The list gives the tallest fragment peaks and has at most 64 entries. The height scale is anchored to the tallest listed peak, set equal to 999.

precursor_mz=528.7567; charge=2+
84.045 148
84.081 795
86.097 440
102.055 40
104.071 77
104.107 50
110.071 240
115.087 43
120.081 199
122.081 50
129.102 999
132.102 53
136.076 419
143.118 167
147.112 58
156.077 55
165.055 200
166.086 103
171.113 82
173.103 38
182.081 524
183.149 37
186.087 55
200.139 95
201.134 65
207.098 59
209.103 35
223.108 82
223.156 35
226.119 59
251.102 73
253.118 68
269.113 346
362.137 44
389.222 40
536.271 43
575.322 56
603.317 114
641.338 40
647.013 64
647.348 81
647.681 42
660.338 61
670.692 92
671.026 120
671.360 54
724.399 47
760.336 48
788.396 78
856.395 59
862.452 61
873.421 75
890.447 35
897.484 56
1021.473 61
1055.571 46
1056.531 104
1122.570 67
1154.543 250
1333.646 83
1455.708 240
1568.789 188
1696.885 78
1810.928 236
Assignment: KIM(ox)DVGQSY, probability 99%
Elemental formula: C45H73N11O16S | Monoisotopic mass: 1055.4957 Da | Precursor error: +2.9 ppm | Backbone bonds with an ion: 5 of 8 | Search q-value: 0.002 | Organism: Homo sapiens | Observed mass: 1055.499 Da | Order not shown by the fragments: K1-M3, D4-V5
Fragment assignments:
84.045,Q-NH3 immonium
84.081,K-NH3 immonium
86.097,L/I immonium
136.076,Y immonium
182.081,y1
251.102,y2-H2O
269.113,y2
362.137,int M(ox)DV
389.222,b3
575.322,a5
603.317,b5
660.338,b6
724.399,b7-CH4SO
788.396,b7

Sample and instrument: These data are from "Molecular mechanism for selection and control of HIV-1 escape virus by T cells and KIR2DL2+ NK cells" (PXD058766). Organisms in this study: Homo sapiens and Human immunodeficiency virus 1. The sample: strain: CD4.221-C*12:02; material: B lymphoblastoid cells; treatment: HIV-1 NL4-3 PolV472A infection; genotype: virus Pol V472A mutant; time: 3 days post infection; extract: HLA class I peptides (W6/32 immunoprecipitation); fraction: odd fraction pool. No enzymatic digestion preceded the measurement of these peptides. Instrument for these spectra: Q Exactive HF.